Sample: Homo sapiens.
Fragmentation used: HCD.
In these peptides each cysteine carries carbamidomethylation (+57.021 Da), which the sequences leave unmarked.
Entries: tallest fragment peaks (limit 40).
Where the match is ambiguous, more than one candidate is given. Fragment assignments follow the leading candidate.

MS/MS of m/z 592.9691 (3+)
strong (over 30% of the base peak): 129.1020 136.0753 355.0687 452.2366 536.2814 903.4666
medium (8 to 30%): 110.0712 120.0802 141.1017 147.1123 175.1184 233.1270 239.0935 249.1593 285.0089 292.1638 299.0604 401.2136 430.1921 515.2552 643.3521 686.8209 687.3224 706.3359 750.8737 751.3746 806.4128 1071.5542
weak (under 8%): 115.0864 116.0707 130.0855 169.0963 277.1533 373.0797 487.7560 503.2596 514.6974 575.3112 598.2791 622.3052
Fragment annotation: immonium Y = 136.0753 | int. PA-CO = 141.1017 | int. PA = 169.0963 | y1 = 175.1184 | a2 = 249.1593 | b2 = 277.1533 | int. YK = 292.1638 | y3 = 401.2136 | int. KEGD = 430.1921 | y7++ = 452.2366 | y8++ = 487.7560 | int. PYKN = 503.2596 | y4 = 515.2552 | y9++ = 536.2814 | y11++ = 622.3052 | y5 = 643.3521 | y12++ = 686.8209 | y12++ isotope = 687.3224 | b6 = 706.3359 | y13++ = 750.8737 | y13++ isotope = 751.3746 | y6 = 806.4128 | y7 = 903.4666 | y9 = 1071.5542
Shortlist:
* LYKEGDPAPYKNPER (very strong)
Mods: none | Chemical formula: C80H121N21O25 | Precursor mass error: +0.7 ppm | Matched intensity: 55% | Bonds covered: 11 of 14 | From protein: Platelet glycoprotein VI (GP6, Q9HCN6) | Location: 145-159 | Taxon: Homo sapiens | Precursor neutral mass: 1775.885 Da | Residues whose order the peaks leave open: L1-Y2, G5-D6, P13-E14